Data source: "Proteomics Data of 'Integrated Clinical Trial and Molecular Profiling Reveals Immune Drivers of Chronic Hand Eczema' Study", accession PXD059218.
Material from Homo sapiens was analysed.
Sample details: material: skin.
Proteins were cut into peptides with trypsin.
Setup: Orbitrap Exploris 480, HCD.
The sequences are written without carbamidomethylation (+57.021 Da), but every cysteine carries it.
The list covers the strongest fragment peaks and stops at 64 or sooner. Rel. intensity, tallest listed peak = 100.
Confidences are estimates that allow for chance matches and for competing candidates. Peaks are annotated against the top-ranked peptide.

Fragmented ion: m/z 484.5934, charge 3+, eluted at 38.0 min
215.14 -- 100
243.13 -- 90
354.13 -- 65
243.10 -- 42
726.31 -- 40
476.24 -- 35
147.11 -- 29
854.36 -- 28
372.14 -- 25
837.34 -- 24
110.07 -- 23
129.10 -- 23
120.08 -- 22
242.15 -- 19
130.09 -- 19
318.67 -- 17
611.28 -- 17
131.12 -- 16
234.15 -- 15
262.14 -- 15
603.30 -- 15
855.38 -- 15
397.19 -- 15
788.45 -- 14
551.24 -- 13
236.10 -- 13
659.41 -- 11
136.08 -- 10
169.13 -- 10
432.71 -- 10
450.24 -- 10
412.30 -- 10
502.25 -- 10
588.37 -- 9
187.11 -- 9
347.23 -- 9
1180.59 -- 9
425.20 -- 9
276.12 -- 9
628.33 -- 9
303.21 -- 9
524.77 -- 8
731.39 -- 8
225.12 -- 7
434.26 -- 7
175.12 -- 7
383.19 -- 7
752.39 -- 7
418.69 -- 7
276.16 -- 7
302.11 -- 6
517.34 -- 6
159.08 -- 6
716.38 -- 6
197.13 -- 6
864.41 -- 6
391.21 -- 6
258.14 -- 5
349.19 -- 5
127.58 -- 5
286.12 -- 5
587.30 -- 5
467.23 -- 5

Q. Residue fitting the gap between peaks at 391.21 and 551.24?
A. Gap: 160.03 | Match: cysteine (C) with carbamidomethylation | Residue mass: 160.03

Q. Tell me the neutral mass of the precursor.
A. Multiplying (m/z − 1.00728) by 3 gives a neutral mass of 1450.758 Da.

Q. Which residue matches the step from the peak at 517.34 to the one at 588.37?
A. The difference is 71.03, which corresponds to alanine (A), residue mass 71.04.

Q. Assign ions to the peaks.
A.
147.11: y1 +K
234.15: y2 +S
347.23: y3 +L
517.34: y5 +AV
588.37: y6 +A
659.41: y7 +A
788.45: y8 +E
628.33: y12(2+)
197.13: b2 +PV
391.21: b4 +GH
551.24: b5 +C
276.12: b5(2+)
397.19: b7(2+) +LE
864.41: b8 +A
432.71: b8(2+)
129.10: y1-H2O
130.09: y1-NH3
215.14: y4-NH3(2+)
169.13: a2
242.15: internal-AAV
110.07: immonium H

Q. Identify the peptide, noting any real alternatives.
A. PVGHCLEAAAVLSK
Match confidence: 99%
Close rivals: none in contention

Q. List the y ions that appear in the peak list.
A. y1, y2, y3, y5, y6, y7, y8 and y12.

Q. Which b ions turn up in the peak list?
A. b2, b4, b5, b7 and b8.

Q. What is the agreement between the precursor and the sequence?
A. The deviation from the calculated m/z of 484.5940 is -1.3 ppm.